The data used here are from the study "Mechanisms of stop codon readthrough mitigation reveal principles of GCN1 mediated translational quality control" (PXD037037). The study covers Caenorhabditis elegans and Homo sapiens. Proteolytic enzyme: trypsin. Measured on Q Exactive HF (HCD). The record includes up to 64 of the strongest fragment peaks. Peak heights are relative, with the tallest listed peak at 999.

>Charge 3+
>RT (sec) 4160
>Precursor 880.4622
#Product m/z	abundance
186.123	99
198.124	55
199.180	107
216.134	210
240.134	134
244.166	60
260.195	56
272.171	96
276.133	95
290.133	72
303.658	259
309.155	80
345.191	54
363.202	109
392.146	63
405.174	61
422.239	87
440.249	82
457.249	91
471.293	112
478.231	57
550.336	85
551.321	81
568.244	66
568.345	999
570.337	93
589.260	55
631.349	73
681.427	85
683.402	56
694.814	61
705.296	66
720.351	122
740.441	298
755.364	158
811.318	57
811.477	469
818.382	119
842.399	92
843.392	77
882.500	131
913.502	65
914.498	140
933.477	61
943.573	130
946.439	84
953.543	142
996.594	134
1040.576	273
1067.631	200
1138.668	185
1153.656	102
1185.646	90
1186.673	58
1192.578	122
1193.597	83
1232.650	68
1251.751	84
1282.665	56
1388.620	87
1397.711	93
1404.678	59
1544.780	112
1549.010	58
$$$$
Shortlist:
1) FQEYHIQQNEALAAK[Carbamidomethyl]AGLLGQPR (prob. 0.90)
PTMs: carbamidomethylation on K15
Elemental formula: C117H183N35O35
Monoisotopic mass: 2638.3616 Da
Error: +1.2 ppm
Share of listed intensity explained: 29%
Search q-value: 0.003
Source protein: Mitochondrial import inner membrane translocase subunit Tim9 (TIMM9, Q9Y5J7)
Protein's organism: Homo sapiens
Observed mass: 2638.365 Da
What each peak is: 811.477 -> y8, 740.441 -> y7, 1067.631 -> y10, 1138.668 -> y11, 996.594 -> y9, 818.382 -> b6, 272.171 -> y2, 276.133 -> b2, 570.337 -> y5, 457.249 -> y4, 1388.620 -> b11, 946.439 -> b7, 1251.751 -> y12, 705.296 -> b5, 568.244 -> b4, 405.174 -> b3, 694.814 -> b11^2